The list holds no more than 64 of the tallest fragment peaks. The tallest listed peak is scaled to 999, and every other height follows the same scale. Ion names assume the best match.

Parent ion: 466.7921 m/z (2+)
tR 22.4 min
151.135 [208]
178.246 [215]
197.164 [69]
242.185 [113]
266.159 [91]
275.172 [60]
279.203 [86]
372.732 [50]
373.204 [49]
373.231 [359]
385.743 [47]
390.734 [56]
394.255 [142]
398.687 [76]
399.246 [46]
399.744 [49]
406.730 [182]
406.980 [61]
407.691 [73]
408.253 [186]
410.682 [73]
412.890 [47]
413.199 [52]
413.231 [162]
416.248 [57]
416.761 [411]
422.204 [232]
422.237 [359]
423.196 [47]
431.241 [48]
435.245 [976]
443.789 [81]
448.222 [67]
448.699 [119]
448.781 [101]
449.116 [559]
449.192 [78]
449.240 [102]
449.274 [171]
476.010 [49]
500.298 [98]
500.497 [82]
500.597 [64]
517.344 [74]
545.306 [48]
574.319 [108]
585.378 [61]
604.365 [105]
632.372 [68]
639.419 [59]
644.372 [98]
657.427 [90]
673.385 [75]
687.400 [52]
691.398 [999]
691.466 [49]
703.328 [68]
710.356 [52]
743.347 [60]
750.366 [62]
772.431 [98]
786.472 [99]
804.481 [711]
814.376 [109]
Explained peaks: y6 at 604.365 | y7 at 691.398 | y8 at 804.481 | b2 at 242.185 | b4 at 416.248 | b6 at 657.427 | b7++ at 372.732 | b8++ at 408.253 | y7-H2O at 673.385 | y8-H2O at 786.472 | b6-H2O at 639.419 | b8-H2O++ at 399.246
Top hit: KLSSKLSAV (confidence 0.99)
Modifications: none | Elemental formula: C41H77N11O13 | Explained intensity: 28% | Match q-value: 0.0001 | Protein match: Sorting nexin-17 (SNX17, Q15036) | Organism: Homo sapiens | Precursor neutral mass: 931.570 Da | Residues the ladder does not order: K5-L6

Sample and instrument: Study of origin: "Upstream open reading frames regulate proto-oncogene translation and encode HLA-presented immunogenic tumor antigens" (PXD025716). The biological source of the sample is Homo sapiens. HLA class I immunoaffinity purification with pan-HLA antibody W6/32 from CD34-enriched progenitor cells; peptides separated on 25 cm PepMap nano-LC column, 90 min gradient, Orbitrap Fusion Lumos, data-dependent top-speed CID, m/z 400–650. Experimental condition: material: CD34-enriched hematopoietic progenitor cells from mobilized blood; clinical group: benign (no hematological malignancy); extract: HLA class I peptides (W6/32 immunoaffinity); method: nano-LC-MS/MS, Orbitrap Fusion Lumos, CID, positive. Digestion protocol: none (no protease). MS2 fragmentation method: CID.